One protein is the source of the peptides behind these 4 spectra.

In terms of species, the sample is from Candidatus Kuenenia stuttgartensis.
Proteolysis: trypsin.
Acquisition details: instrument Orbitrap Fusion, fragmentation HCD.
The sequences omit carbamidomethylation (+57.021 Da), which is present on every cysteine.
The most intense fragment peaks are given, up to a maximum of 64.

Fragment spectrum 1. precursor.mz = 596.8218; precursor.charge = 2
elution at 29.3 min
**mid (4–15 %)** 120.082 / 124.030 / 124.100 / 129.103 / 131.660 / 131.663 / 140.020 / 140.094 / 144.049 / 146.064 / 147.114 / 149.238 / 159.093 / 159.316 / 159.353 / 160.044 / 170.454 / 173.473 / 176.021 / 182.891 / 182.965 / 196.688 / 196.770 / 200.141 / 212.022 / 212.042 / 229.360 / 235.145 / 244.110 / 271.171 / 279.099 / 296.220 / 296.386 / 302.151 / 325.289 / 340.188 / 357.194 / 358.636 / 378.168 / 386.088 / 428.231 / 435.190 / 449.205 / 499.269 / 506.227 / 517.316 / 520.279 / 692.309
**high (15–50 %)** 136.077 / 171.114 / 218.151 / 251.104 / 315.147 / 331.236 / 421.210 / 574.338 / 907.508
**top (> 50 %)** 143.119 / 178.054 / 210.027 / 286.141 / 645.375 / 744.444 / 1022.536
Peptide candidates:
1) GLDYVAGWLAK, 0.99
Fragment ions:
mz,ion
645.38,y6
143.12,a2
744.44,y7
286.14,b3
1022.54,y9
171.11,b2
574.34,y5
907.51,y8
136.08,imm(Y)
251.10,int. DY-CO
331.24,y3
218.15,y2
315.15,int. AGW
421.21,a4
428.23,int. AGWL
279.10,int. DY
147.11,y1
159.09,imm(W)
449.21,b4
129.10,y1-H2O
517.32,y4
244.11,int. GW
357.19,int. GWL
378.17,int. DYV
200.14,y2-H2O

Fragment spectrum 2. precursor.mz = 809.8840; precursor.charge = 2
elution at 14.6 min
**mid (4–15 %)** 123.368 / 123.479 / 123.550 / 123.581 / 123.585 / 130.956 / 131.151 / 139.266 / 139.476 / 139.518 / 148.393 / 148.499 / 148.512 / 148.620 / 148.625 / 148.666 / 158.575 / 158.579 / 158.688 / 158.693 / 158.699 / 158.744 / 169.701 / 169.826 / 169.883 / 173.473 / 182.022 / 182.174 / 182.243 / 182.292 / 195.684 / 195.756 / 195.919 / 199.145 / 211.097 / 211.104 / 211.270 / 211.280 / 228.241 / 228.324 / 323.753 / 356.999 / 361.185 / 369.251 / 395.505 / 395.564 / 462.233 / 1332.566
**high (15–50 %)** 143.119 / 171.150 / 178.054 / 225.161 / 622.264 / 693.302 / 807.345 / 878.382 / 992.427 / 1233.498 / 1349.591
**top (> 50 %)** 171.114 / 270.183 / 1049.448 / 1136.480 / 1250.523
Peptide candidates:
1) AVVVNSGNANACTGER, 0.99
Fragment ions:
mz,ion
1250.52,y12
270.18,b3
1136.48,y11
1049.45,y10
171.11,b2
1349.59,y13
807.35,y7
878.38,y8
693.30,y6
143.12,a2
992.43,y9
1233.50,y12-NH3
171.15,int. VV-CO
622.26,y5
462.23,y4
199.15,int. VV
1332.57,y13-NH3
369.25,b4
361.19,y3

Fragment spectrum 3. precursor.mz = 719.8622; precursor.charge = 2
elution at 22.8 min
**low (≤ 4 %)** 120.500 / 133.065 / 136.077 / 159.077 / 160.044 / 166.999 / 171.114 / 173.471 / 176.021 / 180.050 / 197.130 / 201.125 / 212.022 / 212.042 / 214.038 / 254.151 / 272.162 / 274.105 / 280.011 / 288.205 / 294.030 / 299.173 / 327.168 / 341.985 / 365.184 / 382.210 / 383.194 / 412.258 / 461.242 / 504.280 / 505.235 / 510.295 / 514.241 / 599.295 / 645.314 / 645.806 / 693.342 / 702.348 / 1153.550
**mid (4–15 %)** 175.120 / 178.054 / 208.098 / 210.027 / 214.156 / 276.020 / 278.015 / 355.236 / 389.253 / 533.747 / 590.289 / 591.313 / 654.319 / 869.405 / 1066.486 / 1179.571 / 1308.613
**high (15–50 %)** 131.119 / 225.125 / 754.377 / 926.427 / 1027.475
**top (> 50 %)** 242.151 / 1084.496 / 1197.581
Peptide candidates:
1) LQIGTGDYSDTIR, 0.99
Fragment ions:
mz,ion
1084.50,y10
1197.58,y11
242.15,b2
926.43,y8
754.38,y6
1027.48,y9
225.13,b2-NH3
389.25,y3
1066.49,y10-H2O
869.41,y7
1179.57,y11-H2O
591.31,y5
654.32,y12-H2O++
214.16,a2
1308.61,y12-NH3
590.29,y11-H2O++
175.12,y1
533.75,y10-H2O++
355.24,b3
504.28,y4
171.11,int. IG
599.30,y11++
159.08,int. GT
288.21,y2
505.24,y9-H2O++
299.17,int. QIG
272.16,int. IGT
514.24,y9++
136.08,imm(Y)
254.15,int. IGT-H2O
412.26,b4
274.11,int. TGD

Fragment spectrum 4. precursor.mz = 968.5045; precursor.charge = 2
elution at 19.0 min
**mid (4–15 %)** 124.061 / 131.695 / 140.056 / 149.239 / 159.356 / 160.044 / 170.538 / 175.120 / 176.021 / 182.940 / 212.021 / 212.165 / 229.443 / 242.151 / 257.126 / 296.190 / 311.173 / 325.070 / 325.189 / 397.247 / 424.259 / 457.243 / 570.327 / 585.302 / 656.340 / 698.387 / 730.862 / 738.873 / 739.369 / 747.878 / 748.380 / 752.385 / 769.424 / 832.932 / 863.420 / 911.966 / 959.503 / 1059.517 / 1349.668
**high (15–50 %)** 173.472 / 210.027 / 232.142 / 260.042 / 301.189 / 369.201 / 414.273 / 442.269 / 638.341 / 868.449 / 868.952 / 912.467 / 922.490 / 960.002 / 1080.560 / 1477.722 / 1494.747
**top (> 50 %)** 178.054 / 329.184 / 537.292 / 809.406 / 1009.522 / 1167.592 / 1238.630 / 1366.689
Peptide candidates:
1) ISAGIQQASASLGNTPAHGR, 0.99
Fragment ions:
mz,ion
1167.59,y12
1238.63,y13
537.29,y5
809.41,y8
1009.52,y10
1366.69,y14
329.18,b4
1080.56,y11
232.14,y2
960.00,prec-NH3++
1494.75,y15
922.49,y9
414.27,a5
868.95,y18++ iso1
638.34,y6
369.20,y3
912.47,y19++ iso1
868.45,y18++
301.19,a4
442.27,b5
1477.72,y15-NH3
739.37,y15-NH3++
959.50,prec-H2O++
311.17,b4-H2O
748.38,y15++ iso1
738.87,y15-H2O++
911.97,y19++
832.93,y17++
257.13,int. QQ
570.33,b6
769.42,b8
1349.67,y14-NH3
752.39,y7
698.39,b7
175.12,y1
242.15,int. IQ
747.88,y15++
424.26,b5-H2O

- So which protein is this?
  Arginine biosynthesis bifunctional protein ArgJ (argJ, Q1PZS8, Kuenenia stuttgartiensis).

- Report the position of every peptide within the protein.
  AVVVNSGNANACTGER (80-95), ISAGIQQASASLGNTPAHGR (135-154), GLDYVAGWLAK (267-277), LQIGTGDYSDTIR (382-394).

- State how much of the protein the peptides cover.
  They cover 60 of 411 residues (15%).